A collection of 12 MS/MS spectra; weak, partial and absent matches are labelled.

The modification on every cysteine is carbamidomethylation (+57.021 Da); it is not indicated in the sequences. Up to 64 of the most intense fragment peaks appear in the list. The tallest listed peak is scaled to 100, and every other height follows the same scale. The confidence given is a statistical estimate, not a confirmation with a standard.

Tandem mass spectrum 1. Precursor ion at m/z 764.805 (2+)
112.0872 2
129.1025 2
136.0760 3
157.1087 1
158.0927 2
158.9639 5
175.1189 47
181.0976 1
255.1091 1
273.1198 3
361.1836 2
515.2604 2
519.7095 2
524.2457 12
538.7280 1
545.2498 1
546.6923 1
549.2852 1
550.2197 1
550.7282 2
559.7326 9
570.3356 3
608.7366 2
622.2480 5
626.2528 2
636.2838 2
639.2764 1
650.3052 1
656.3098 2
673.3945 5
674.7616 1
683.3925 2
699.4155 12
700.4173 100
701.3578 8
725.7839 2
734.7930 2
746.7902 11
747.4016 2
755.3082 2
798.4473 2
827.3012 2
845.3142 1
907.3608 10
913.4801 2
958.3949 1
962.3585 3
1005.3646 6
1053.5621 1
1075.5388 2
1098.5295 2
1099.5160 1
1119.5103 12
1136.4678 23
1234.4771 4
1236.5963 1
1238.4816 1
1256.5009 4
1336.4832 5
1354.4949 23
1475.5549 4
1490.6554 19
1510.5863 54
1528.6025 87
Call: YNDKYPADYADR plus a calcium ion in place of two protons (+37.947 Da), site not determined - 90%
Organism: Nitrososphaera viennensis
Identified fragments: immonium R-NH3 (112.0872), immonium Y (136.0760), y(1)-H2O (157.1087), y(1)-NH3 (158.0927), y(1) (175.1189), y(2)-NH3 (273.1198), y(3) (361.1836), y(4) (524.2457), y(9)-H2O²⁺ (559.7326), y(10)²⁺ (626.2528), y(11)-NH3²⁺ (674.7616), y(7)-H2O (827.3012), y(7) (845.3142), b(8) (1005.3646), y(9) (1136.4678), y(10)-NH3 (1234.4771), b(11)-H2O (1336.4832), b(11) (1354.4949), parent (1528.6025)

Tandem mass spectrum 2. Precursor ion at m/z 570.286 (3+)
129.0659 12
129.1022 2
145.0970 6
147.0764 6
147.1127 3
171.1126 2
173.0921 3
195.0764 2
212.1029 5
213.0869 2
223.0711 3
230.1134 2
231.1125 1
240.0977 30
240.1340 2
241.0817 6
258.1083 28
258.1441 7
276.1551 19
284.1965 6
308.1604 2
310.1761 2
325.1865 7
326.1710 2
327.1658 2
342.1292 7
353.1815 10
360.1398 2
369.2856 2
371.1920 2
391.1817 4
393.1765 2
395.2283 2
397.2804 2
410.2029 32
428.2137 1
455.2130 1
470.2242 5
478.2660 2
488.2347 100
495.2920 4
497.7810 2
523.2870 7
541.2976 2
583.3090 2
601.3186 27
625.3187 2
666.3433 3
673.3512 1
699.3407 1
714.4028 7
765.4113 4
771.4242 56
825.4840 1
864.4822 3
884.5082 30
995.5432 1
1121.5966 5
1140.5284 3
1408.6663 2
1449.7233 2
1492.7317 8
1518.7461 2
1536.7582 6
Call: none found

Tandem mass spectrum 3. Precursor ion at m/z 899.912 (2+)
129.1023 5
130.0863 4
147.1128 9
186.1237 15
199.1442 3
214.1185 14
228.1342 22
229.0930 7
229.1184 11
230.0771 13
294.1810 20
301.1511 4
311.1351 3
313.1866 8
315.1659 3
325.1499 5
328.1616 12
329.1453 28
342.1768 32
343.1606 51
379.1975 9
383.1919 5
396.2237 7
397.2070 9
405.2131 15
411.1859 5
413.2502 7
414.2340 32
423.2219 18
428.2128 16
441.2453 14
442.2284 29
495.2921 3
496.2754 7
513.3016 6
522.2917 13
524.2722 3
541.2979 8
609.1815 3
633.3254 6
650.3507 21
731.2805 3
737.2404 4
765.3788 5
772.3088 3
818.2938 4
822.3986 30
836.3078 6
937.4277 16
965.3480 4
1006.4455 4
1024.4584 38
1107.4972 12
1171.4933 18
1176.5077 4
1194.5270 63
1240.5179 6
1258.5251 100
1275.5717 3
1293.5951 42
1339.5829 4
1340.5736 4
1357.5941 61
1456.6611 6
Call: IN[Deamidated]NVVSM[Oxidation]SDGDQVEFK - 65%; INN[Deamidated]VVSM[Oxidation]SDGDQVEFK - 35%
Organism: Nitrososphaera viennensis
Identified fragments, taking the likeliest candidate: y(1)-H2O (129.1023), y(1)-NH3 (130.0863), y(1) (147.1128), NV-CO internal (186.1237), VV internal (199.1442), NV internal (214.1185), QV internal (228.1342), b(2) (229.1184), N[Deamidated]N internal (230.0771), y(2) (294.1810), NVV internal (313.1866), a(3) (315.1659), b(3)-H2O (325.1499), N[Deamidated]NV internal (329.1453), b(3) (343.1606), y(3)-H2O (405.2131), a(4) (414.2340), y(3) (423.2219), N[Deamidated]NVV internal (428.2128), b(4) (442.2284), a(5) (513.3016), y(4) (522.2917), b(5)-NH3 (524.2722), b(5) (541.2979), y(5)-NH3 (633.3254), y(5) (650.3507), y(6) (765.3788), y(7) (822.3986), y(8) (937.4277), y(9)-H2O (1006.4455), y(9) (1024.4584), y(10)-CH4SO (1107.4972), y(10) (1171.4933), y(11)-CH4SO (1194.5270), y(11)-H2O (1240.5179), y(11) (1258.5251), y(12)-CH4SO (1293.5951), y(12)-H2O (1339.5829), y(12)-NH3 (1340.5736), y(12) (1357.5941), y(13) (1456.6611)

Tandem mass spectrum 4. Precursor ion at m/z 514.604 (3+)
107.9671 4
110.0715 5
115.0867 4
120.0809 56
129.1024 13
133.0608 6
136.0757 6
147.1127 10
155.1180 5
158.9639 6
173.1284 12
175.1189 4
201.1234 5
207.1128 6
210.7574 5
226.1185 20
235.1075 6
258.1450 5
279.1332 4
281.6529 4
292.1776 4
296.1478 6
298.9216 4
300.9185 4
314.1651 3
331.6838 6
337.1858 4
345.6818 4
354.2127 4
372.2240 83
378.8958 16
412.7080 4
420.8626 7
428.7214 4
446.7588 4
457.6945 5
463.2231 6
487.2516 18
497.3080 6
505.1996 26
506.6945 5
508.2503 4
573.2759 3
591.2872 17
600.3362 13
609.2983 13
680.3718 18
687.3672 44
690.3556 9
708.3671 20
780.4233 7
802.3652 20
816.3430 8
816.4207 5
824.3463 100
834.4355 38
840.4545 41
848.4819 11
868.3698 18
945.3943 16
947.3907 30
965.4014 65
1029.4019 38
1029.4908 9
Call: [Delta:H(2)C(2)]-KHDTTVFSIDPQK - 70%; none of these - 30%
Identified fragments: immonium H (110.0715), immonium F (120.0809), y(1)-H2O (129.1024), y(1) (147.1127), b(1) (155.1180), y(2)-NH3 (258.1450), b(2) (292.1776), b(5)-H2O²⁺ (296.1478), b(6)-H2O²⁺ (345.6818), y(3)-H2O (354.2127), y(3) (372.2240), b(8)-NH3²⁺ (463.2231), y(4) (487.2516), b(4) (508.2503), b(5)-H2O (591.2872), y(5) (600.3362), b(5) (609.2983), a(6) (680.3718), y(6) (687.3672), b(6)-H2O (690.3556), b(6) (708.3671), y(7)-H2O (816.4207), y(7) (834.4355)

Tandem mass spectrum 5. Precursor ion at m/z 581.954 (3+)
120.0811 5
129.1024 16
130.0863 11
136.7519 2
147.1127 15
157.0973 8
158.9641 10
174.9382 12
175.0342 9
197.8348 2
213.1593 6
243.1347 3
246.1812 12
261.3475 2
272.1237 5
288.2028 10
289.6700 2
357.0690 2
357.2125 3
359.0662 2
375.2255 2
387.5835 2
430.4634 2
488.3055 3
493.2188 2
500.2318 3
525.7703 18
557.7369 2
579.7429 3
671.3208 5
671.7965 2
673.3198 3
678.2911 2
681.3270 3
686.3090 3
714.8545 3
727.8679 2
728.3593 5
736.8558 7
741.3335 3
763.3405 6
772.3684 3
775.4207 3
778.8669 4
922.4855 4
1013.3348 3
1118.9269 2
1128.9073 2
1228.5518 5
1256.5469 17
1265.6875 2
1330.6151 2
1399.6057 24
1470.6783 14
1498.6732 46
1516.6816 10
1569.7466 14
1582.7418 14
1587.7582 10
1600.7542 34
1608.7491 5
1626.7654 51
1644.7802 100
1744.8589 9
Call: not identified

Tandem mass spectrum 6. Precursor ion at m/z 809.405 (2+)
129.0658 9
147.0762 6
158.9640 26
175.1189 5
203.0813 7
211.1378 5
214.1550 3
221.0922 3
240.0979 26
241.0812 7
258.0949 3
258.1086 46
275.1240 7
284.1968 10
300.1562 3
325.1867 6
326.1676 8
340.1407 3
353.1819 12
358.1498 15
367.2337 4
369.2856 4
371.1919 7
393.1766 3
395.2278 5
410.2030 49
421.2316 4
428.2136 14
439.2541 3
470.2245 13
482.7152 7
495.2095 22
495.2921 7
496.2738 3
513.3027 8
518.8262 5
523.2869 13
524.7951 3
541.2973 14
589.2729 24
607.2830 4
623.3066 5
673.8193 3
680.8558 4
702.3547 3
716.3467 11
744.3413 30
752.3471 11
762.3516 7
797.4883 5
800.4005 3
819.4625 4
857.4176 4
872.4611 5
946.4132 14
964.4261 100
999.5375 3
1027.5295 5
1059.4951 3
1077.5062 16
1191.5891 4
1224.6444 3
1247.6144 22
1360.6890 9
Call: EQIGLIPDEKHHW[Oxidation] - 75%; none of these - 25%
Identified fragments: y(1)-H2O (203.0813), y(1) (221.0922), b(2)-H2O (240.0979), b(2)-NH3 (241.0812), b(2) (258.1086), HH internal (275.1240), IGL internal (284.1968), y(2)-H2O (340.1407), b(3)-H2O (353.1819), y(2) (358.1498), b(3) (371.1919), b(4)-H2O (410.2030), b(4) (428.2136), LIPD internal (439.2541), PDEK internal (470.2245), y(7)²⁺ (482.7152), y(3) (495.2095), a(5) (513.3027), b(5)-H2O (523.2869), b(5) (541.2973), PDEKH internal (607.2830), y(4) (623.3066), y(11)²⁺ (680.8558), PDEKHH internal (744.3413), y(5) (752.3471), parent-H2O²⁺ (800.4005), y(7)-H2O (946.4132), y(7) (964.4261), y(8)-H2O (1059.4951), y(8) (1077.5062), y(10) (1247.6144), y(11) (1360.6890)

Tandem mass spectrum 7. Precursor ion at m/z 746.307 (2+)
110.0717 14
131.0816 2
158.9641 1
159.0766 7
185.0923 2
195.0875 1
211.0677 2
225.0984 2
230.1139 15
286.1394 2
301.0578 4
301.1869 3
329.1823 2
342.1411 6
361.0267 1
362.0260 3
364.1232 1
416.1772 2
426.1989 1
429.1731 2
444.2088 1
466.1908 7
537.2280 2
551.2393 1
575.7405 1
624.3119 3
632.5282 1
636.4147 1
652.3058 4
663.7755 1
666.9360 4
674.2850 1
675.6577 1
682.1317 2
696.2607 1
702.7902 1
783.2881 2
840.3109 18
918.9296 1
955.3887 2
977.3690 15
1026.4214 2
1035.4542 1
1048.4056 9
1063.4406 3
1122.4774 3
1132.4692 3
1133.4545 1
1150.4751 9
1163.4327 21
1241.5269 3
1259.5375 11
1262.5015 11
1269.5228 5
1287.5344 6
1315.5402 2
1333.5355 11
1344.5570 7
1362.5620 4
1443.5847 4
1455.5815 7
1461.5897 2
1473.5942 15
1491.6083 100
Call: none found

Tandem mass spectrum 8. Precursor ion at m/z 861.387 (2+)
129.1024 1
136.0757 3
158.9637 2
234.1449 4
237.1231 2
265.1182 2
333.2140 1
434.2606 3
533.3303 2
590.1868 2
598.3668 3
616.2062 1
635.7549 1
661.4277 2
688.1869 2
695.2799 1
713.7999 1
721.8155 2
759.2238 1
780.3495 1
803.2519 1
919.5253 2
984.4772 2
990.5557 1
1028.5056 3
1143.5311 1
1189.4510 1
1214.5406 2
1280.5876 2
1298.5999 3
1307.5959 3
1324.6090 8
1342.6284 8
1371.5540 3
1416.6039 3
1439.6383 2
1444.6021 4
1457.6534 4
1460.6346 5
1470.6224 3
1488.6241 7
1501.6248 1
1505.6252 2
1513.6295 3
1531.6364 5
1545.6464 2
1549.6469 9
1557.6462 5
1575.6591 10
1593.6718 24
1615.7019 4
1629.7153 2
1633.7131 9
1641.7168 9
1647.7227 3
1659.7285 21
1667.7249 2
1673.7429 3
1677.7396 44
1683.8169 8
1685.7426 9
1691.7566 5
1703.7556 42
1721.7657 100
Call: YTDQADASGNKVTVSK with a calcium ion in place of two protons (+37.947 Da); the site is not settled - 90%
Organism: Nitrososphaera viennensis
Identified fragments: y(1)-H2O (129.1024), immonium Y (136.0757), y(2) (234.1449), a(2) (237.1231), b(2) (265.1182), y(3) (333.2140), y(4) (434.2606), y(5) (533.3303), b(12)-H2O²⁺ (635.7549), y(6) (661.4277), b(13)²⁺ (695.2799), b(7) (803.2519), y(9) (919.5253), y(10) (990.5557), y(11) (1143.5311), b(11) (1189.4510), y(13)-H2O (1324.6090), y(13) (1342.6284), b(13)-H2O (1371.5540), y(14)-H2O (1439.6383), y(14) (1457.6534), a(14) (1460.6346), b(14)-H2O (1470.6224), b(14) (1488.6241), b(15)-H2O (1557.6462), b(15) (1575.6591), parent (1721.7657)

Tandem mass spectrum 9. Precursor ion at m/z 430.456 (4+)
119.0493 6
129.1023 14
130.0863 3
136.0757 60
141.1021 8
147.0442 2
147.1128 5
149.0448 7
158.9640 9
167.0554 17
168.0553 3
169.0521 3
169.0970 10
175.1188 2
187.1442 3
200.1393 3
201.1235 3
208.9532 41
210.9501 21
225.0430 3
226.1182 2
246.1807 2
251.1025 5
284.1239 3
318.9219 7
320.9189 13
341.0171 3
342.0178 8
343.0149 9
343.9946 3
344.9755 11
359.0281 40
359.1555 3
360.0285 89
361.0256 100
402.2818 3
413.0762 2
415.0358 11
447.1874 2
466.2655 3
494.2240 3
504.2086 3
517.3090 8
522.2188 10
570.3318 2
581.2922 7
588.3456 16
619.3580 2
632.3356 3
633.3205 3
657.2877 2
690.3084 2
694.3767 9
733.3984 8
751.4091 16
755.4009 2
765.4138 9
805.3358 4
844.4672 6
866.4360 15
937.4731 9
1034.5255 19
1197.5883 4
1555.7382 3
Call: YN[Deamidated]DKYPADYADRVK - 95%
Calculated mass: 1717.7948 Da | Bonds covered: 11 of 13 | Organism: Nitrososphaera viennensis
Identified fragments: y(1)-H2O (129.1023), y(1)-NH3 (130.0863), immonium Y (136.0757), y(1) (147.1128), y(2) (246.1807), a(2) (251.1025), PAD internal (284.1239), N[Deamidated]DK internal (359.1555), y(3) (402.2818), YPAD internal (447.1874), a(4) (494.2240), b(4)-H2O (504.2086), y(4) (517.3090), b(4) (522.2188), y(5)-H2O (570.3318), y(5) (588.3456), y(6)-H2O (733.3984), y(6) (751.4091), y(7) (866.4360), y(8) (937.4731), y(9) (1034.5255), y(10) (1197.5883), y(13) (1555.7382)

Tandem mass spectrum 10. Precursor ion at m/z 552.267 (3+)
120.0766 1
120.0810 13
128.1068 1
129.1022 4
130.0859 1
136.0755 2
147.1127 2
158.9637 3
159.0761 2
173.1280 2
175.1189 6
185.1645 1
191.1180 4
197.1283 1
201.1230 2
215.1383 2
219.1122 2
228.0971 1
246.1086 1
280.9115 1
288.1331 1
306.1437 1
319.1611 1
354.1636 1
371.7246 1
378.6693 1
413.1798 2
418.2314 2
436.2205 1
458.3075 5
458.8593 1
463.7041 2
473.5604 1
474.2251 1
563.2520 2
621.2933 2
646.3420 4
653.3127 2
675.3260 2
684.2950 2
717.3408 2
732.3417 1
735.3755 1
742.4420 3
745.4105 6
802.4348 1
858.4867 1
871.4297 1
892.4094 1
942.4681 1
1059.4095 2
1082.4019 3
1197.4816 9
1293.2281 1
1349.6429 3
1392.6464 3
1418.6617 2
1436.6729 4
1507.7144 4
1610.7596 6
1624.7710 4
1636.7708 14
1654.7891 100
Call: FASPQLGNTQDVALR and a calcium ion in place of two protons (+37.947 Da), position not fixed by the fragments - 40%; none of these - 60%
Identified fragments: immonium F (120.0810), y(1) (175.1189), a(2) (191.1180), b(2) (219.1122), b(3)-H2O (288.1331), b(3) (306.1437), y(4) (458.3075), y(12)²⁺ (675.3260), b(11) (1197.4816), y(12) (1349.6429), y(13)-H2O (1418.6617), y(13) (1436.6729), y(14) (1507.7144), parent (1654.7891)

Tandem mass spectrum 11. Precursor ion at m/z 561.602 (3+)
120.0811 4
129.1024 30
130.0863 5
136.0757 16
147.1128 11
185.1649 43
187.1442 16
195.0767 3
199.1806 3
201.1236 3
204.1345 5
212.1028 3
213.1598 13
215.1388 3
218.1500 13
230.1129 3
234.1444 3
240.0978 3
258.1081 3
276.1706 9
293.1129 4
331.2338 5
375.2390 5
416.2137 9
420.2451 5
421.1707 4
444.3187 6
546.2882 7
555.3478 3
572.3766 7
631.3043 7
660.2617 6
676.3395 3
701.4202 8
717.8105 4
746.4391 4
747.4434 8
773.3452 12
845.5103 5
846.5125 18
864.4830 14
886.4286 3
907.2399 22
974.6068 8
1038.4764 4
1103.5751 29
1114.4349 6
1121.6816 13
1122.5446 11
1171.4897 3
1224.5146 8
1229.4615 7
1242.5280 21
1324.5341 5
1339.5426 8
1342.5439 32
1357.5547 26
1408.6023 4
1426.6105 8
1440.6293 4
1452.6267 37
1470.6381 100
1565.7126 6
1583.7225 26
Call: VILDASSEGGVAPGTSGK and a calcium ion in place of two protons (+37.947 Da), position not fixed by the fragments - 40%; none of these - 60%
Identified fragments: y(1)-H2O (129.1024), y(1)-NH3 (130.0863), y(1) (147.1128), a(2) (185.1649), y(2) (204.1345), b(2) (213.1598), y(6) (546.2882), y(13) (1171.4897), y(14)-H2O (1224.5146), y(14) (1242.5280), y(15)-H2O (1339.5426), y(15) (1357.5547), y(16)-H2O (1452.6267), y(16) (1470.6381), y(17)-H2O (1565.7126), y(17) (1583.7225)

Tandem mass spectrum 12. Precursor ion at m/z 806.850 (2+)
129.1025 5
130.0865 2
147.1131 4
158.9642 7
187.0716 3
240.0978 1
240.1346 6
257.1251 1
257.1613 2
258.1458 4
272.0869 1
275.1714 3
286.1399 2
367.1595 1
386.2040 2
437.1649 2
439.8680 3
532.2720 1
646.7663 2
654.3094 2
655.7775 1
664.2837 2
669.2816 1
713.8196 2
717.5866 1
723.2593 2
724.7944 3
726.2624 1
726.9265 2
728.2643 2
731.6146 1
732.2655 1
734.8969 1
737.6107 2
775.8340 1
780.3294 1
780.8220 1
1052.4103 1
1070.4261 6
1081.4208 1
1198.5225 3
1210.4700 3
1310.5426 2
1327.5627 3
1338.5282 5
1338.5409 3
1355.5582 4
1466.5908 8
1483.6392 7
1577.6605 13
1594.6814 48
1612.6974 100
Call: EGVEKEEEEEQQK with a sodium ion in place of a proton (+21.982 Da); the site is not settled - 90%
Organism: Nitrososphaera viennensis
Identified fragments: y(1)-H2O (129.1025), y(1)-NH3 (130.0865), y(1) (147.1131), b(2) (187.0716), y(2)-H2O (257.1613), a(3) (258.1458), y(2) (275.1714), b(3) (286.1399), y(3)-NH3 (386.2040), y(4) (532.2720), b(6)-H2O (654.3094), y(10)-NH3²⁺ (655.7775), y(10)²⁺ (664.2837), y(11)²⁺ (713.8196), b(12)-H2O²⁺ (724.7944), y(8)-H2O (1052.4103), y(8) (1070.4261), b(9) (1081.4208), y(9) (1198.5225), b(10) (1210.4700), y(10)-NH3 (1310.5426), y(10) (1327.5627), b(11) (1338.5282), b(12) (1466.5908), y(12) (1483.6392), parent (1612.6974)

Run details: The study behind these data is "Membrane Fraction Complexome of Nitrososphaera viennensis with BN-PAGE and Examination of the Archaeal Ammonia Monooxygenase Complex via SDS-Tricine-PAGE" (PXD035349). In terms of species, the sample is from Nitrososphaera viennensis EN76. The study characterises the membrane protein complexes of the ammonia-oxidizing archaeon Nitrososphaera viennensis to determine the subunit composition of the ammonia monooxygenase (AMO) complex. Membrane proteins from bioreactor-grown cells were separated by blue native PAGE, and gel bands were analysed by proteomics. The main AMO band was further resolved by SDS-Tricine-PAGE, and an AmoC band was digested with trypsin, chymotrypsin or GluC to distinguish AmoC homologs. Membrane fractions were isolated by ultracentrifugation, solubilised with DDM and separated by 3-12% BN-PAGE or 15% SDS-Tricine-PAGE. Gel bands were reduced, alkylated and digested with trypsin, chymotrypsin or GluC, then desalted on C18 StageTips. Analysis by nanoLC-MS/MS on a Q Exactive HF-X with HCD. Protease used: trypsin. Charge deconvolution was applied to those fragments whose charge was readable.